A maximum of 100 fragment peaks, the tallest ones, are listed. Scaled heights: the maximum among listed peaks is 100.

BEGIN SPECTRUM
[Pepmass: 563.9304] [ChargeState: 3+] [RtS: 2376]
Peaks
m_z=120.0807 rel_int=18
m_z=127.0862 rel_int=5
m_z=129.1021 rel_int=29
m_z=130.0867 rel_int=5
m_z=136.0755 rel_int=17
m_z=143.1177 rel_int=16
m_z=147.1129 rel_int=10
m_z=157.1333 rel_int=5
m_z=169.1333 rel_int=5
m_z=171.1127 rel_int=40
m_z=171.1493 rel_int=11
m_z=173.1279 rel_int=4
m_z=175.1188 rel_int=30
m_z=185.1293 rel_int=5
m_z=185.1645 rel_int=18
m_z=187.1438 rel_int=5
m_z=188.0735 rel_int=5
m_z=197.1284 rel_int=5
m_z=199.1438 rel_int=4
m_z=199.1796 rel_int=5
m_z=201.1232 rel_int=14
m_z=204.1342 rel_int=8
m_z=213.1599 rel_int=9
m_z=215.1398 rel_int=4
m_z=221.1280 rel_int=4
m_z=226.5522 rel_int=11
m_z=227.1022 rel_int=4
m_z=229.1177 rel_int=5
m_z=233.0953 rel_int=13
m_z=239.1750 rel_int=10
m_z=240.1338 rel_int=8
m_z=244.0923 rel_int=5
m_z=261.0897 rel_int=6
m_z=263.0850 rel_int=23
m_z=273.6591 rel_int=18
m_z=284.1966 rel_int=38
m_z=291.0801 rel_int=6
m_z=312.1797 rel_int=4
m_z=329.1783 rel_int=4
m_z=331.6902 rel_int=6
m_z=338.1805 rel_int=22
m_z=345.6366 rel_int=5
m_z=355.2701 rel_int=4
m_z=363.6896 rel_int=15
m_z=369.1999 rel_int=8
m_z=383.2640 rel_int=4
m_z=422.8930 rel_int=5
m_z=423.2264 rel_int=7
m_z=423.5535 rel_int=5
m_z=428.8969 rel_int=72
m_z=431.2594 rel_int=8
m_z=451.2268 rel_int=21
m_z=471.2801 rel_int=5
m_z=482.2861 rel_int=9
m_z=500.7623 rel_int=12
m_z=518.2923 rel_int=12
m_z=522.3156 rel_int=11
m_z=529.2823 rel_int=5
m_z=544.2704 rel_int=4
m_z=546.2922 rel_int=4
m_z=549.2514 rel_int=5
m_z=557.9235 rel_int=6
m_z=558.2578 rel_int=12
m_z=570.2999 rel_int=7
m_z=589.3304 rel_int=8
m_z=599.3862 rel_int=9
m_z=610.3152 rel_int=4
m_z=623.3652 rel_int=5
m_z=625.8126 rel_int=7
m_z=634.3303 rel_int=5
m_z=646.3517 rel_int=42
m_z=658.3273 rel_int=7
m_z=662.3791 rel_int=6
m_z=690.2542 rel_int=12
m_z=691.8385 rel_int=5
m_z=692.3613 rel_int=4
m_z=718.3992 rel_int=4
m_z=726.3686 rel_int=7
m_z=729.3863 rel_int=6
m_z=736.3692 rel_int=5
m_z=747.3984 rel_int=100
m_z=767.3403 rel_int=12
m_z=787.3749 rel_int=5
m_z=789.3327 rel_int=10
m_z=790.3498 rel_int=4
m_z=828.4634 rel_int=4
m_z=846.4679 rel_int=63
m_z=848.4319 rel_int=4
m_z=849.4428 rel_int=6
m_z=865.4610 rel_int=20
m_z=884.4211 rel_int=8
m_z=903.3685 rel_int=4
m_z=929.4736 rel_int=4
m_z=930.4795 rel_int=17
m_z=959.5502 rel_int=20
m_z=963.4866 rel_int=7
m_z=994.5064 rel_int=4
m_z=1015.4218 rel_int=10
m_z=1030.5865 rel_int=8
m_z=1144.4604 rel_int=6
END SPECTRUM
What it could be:
- C[Pyro-carbamidomethyl]FDQRVPEETNRR, 0.70
Ions assigned: 120.0807 [Imm-F]; 175.1188 [y1]; 263.0850 [a2]; 273.6591 [y4 2+]; 291.0801 [b2]; 329.1783 [y5-H2O 2+]; 338.1805 [y5 2+]; 345.6366 [b5 2+]; 428.8969 [y10 3+]; 451.2268 [y7 2+]; 500.7623 [y8 2+]; 529.2823 [y4-NH3]; 557.9235 [precursor-H2O 3+]; 558.2578 [precursor-NH3 3+]; 570.2999 [y9-NH3 2+]; 634.3303 [y10-NH3 2+]; 658.3273 [y5-NH3]; 691.8385 [y11-NH3 2+]; 787.3749 [y6-NH3]; 789.3327 [b6]; 884.4211 [y7-NH3]; 1015.4218 [b8]; 1144.4604 [b9]

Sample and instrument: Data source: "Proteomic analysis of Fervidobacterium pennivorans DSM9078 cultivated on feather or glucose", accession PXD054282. Sampled organism(s): Fervidobacterium pennivorans DSM 9078. Sample conditions: strain: DSM 9078; genome: CP003260. The digesting enzyme was trypsin. Spectrometer: Orbitrap Exploris 480.